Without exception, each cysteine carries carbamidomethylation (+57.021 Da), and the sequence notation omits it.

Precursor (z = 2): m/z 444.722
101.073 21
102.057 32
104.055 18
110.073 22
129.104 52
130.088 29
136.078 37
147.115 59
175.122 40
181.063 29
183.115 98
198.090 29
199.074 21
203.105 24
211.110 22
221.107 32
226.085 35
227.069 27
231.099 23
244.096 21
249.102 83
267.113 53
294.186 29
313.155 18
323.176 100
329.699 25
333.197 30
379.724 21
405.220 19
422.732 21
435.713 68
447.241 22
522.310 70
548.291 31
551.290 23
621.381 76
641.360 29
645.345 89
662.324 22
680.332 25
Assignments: 147.12 y1+ +K; 333.20 y2+ +W; 447.24 y3+ +N; 548.29 y4+ +T; 645.35 y5+ +P; 323.18 y5++; 244.10 b2+ +QD; 129.10 y1-H2O+; 130.09 y1-NH3+; 226.09 b2-H2O+; 227.07 b2-NH3+; 101.07 a1+; 313.16 a3+; 435.71 p-H2O++
Best match: QDPTNWK
Estimated probability: 0.99
PTMs: none; Intensity explained: 39%; Bonds covered: 5 of 6; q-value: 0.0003; Organism: Carnobacterium divergens; Observed mass: 887.429 Da

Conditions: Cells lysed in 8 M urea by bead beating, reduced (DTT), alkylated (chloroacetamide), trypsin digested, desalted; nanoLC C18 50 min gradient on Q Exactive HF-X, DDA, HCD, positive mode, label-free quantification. The sample: material: bacterial cells; medium: meat simulation medium; time: exponential growth phase. The peptides result from digestion with trypsin. Fragmentation was carried out by HCD, with Q Exactive HF-X as the instrument.